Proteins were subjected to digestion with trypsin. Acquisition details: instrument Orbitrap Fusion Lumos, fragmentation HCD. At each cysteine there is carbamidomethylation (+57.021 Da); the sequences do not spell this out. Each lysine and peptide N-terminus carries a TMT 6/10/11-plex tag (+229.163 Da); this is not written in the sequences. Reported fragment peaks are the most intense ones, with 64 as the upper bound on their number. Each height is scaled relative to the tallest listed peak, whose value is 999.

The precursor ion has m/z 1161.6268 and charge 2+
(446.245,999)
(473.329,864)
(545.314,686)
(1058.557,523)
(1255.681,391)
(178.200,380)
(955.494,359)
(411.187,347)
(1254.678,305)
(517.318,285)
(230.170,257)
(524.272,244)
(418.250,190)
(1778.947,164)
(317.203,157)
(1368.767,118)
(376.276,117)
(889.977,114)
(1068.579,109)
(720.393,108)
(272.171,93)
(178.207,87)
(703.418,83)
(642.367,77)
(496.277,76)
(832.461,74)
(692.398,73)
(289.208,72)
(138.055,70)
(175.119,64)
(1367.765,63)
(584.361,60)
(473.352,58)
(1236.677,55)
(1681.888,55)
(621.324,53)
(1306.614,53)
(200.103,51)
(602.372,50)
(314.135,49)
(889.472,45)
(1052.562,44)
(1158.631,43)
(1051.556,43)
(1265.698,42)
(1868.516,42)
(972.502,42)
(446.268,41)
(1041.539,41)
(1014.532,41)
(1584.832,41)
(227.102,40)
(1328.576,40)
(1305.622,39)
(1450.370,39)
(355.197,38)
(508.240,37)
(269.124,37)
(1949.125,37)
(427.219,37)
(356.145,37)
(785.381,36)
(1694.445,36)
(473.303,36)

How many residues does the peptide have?
The peptide has 17 residues.

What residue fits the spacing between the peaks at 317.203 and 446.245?
Measured gap 129.042 versus residue mass 129.043: a match to glutamate (E).

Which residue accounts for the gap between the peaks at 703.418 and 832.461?
The distance between the peaks is 129.043, which fits the residue mass of glutamate (E), 129.043.

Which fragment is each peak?
m/z 446.245: b2
m/z 473.329: y2
m/z 545.314: b3
m/z 1058.557: y7
m/z 1255.681: y9 13C
m/z 955.494: b7
m/z 411.187: int. PPTD
m/z 1254.678: y9
m/z 517.318: a3
m/z 230.170: tag ion
m/z 524.272: int. PPTDI
m/z 418.250: a2
m/z 317.203: b1
m/z 376.276: y1
m/z 1068.579: b8
m/z 703.418: y4
m/z 642.367: b4
m/z 832.461: y5
m/z 289.208: a1
m/z 1367.765: y10
m/z 584.361: y3-H2O
m/z 1236.677: y9-H2O
m/z 621.324: int. PPTDIP
m/z 602.372: y3
m/z 314.135: int. PTD
m/z 889.472: y14++
m/z 1041.539: y7-NH3
m/z 227.102: int. PE
m/z 427.219: int. PTDI
m/z 356.145: int. PEE

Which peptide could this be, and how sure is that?
- SEVPPTDIPVPEETEPK (very high, 99%)

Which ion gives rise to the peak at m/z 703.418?
m/z 703.418 is due to y4, that is, the last 4 residues (TEPK), charge 1+.

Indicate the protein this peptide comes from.
Glucosidase 2 subunit beta (Prkcsh, O08795), residues 282 to 298 (shared; other genes: 2).

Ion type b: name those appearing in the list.
b1, b2, b3, b4, b7 and b8.